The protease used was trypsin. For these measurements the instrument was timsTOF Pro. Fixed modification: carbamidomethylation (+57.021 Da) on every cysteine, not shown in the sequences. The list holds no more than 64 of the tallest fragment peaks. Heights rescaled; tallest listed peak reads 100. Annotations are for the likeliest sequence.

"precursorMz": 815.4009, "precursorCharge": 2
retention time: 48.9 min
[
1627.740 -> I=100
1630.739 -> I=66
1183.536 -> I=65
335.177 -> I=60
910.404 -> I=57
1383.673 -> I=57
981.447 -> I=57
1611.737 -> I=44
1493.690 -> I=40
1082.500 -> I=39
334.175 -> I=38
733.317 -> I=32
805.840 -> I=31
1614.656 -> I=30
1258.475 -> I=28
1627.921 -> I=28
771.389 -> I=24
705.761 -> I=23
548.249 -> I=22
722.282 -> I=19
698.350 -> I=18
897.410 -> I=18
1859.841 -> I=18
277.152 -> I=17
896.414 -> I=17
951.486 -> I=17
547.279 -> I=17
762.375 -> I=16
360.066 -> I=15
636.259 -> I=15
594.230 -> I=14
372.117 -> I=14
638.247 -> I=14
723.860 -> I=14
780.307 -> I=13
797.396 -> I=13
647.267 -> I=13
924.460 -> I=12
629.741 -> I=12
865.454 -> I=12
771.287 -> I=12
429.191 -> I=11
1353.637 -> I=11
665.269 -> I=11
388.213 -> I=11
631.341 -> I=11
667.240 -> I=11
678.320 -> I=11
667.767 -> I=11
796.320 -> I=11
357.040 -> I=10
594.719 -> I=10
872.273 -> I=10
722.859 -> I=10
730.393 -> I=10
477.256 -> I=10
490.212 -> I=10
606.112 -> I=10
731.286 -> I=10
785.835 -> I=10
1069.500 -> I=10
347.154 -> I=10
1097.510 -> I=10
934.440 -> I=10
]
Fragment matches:
m/z 277.15: b2
m/z 334.18: b3
m/z 388.21: y4
m/z 548.25: y5
m/z 631.34: b6-H2O
m/z 865.45: b8-H2O
m/z 910.40: y8
m/z 981.45: y9
m/z 1082.50: y10
m/z 1183.54: y11
m/z 1353.64: y13
Candidate sequences:
  LYGITTAYAQCPSGK (high)
PTMs: only the fixed ones
Formula: C72H112N18O23S
Calculated monoisotopic mass: 1628.7868 Da
Intensity explained: 24%
Backbone bonds with an ion: 8 of 14